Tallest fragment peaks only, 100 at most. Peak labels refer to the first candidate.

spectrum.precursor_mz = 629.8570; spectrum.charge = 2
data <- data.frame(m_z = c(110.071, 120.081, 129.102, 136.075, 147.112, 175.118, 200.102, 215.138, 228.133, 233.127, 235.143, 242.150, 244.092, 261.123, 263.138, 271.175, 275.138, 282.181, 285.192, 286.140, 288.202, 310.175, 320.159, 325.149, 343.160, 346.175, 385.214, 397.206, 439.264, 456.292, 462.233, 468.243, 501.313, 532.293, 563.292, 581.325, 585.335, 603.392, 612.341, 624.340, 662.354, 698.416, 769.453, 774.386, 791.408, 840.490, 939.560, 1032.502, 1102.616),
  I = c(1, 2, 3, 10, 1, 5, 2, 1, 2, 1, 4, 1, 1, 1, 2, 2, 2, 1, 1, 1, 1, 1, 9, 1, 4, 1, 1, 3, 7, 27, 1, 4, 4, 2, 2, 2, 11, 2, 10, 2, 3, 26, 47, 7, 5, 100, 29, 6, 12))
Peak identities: 840.49 y8 | 769.45 y7 | 939.56 y9 | 456.29 y4 | 698.42 y6 | 1102.62 y10 | 585.34 y5 | 136.08 imm. Y | 320.16 b3 | 439.26 y4-NH3 | 175.12 y1 | 235.14 internal-VY-CO | 129.10 a2 | 271.18 y2-NH3 | 263.14 internal-VY | 242.15 internal-VAA | 288.20 y2 | 282.18 internal-PAL
ID: GVYVAALEPALR (high, 90%)
Modified residues: none
Calculated monoisotopic mass: 1257.7081 Da
Mass error: -6.9 ppm
Explained intensity: 79%
Stretches of unproven order: G1-V2, P9-A10

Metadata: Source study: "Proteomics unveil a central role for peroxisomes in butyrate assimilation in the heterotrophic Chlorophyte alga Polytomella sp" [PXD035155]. Derived from Polytomella sp. SAG 198.80. The enzyme used for digestion was trypsin. The mass spectrometer used for acquisition was Q Exactive HF.